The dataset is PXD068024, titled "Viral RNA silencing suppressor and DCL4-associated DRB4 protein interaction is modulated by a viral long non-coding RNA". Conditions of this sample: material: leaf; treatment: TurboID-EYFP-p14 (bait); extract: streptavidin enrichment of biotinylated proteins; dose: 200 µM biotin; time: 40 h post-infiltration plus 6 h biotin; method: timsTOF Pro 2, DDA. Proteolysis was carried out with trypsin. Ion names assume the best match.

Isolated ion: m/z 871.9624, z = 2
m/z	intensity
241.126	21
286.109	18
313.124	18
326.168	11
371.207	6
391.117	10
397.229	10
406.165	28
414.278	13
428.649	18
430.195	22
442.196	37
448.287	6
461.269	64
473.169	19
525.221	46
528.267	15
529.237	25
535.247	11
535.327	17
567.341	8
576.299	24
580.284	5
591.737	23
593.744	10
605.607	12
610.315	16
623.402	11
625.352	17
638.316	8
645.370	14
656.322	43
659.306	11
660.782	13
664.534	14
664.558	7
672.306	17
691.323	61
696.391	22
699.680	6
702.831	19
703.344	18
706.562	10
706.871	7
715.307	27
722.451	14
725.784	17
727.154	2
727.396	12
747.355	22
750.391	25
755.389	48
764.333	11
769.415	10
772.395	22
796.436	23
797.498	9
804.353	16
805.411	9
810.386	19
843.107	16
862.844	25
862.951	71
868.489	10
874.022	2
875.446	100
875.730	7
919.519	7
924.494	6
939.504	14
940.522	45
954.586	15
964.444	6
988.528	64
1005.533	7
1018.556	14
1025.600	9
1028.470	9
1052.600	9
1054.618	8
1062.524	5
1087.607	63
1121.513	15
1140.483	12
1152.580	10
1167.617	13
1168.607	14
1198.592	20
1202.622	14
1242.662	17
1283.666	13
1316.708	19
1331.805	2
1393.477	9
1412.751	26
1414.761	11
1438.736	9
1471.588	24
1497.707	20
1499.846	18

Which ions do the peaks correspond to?
- y9+, 875.45
- precursor-H2O++, 862.95
- y10+, 988.53
- y5+, 461.27
- y11+, 1087.61
- y7+, 691.32
- b7+, 755.39
- b6+, 656.32
- y14+, 1412.75
- y15++, 750.39
- y6+, 576.30
- b9+, 939.50
- y12+, 1202.62
- b11+, 1167.62
- a7+, 727.40
- int(PLD), 326.17
- b8+, 868.49
- b10+, 1052.60
- b6-H2O+, 638.32

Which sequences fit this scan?
KDSPLDVIAIN(deam)DTGGVK (high, 99%)

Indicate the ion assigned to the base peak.
What appears at m/z 875.446 is y9+, namely the last 9 residues (AINDTGGVK), charge 1+.

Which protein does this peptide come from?
Glyceraldehyde-3-phosphate dehydrogenase A, chloroplastic (GAPA, P09043, Nicotiana tabacum), residues 80 to 96; the same sequence is also encoded elsewhere (other genes: 3).

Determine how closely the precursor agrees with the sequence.
The error is +0.3 ppm, given a calculated m/z of 871.9622.

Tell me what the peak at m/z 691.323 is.
The m/z 691.323 peak is y7+, meaning the last 7 residues (NDTGGVK), charge 1+.